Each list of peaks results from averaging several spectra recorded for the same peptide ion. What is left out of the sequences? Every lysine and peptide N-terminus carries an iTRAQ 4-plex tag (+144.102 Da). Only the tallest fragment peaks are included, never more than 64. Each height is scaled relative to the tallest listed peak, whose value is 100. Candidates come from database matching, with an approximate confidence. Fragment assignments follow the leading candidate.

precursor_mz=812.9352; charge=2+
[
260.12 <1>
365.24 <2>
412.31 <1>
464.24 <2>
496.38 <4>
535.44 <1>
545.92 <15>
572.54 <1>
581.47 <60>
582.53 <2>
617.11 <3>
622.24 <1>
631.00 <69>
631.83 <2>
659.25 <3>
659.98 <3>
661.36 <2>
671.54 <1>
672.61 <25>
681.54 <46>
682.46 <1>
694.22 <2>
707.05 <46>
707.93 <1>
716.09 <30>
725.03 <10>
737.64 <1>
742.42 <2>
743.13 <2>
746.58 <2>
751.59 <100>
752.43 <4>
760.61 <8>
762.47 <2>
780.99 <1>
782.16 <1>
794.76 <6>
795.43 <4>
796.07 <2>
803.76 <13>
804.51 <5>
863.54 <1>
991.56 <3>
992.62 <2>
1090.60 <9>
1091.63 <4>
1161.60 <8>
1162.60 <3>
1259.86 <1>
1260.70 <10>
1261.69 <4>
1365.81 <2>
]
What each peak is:
751.59: b12-H2O²⁺
631.00: b9²⁺
581.47: b8²⁺
681.54: b10²⁺
716.09: b11-H2O²⁺
672.61: b10-H2O²⁺
545.92: b7²⁺
803.76: precursor-H2O²⁺
1260.70: b9
725.03: b11²⁺
1090.60: b7
1161.60: b8
760.61: b12²⁺
496.38: b6²⁺
1261.69: b9 iso1
1091.63: b7 iso1
991.56: b6
1162.60: b8 iso1
1365.81: y12
992.62: b6 iso1
Putative IDs:
#1 DKETTQVAVTSAS (99%)
PTMs: only the fixed ones
Calculated mass: 1623.8559 Da
Share of listed intensity explained: 80%
From protein: Large ribosomal subunit protein uL24c (RPL24, P92959)
Order not shown by the fragments: K2-Q6

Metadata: In terms of species, the sample is from Arabidopsis thaliana. Acquired with CID fragmentation. Fragment tolerance: 0.5 m/z.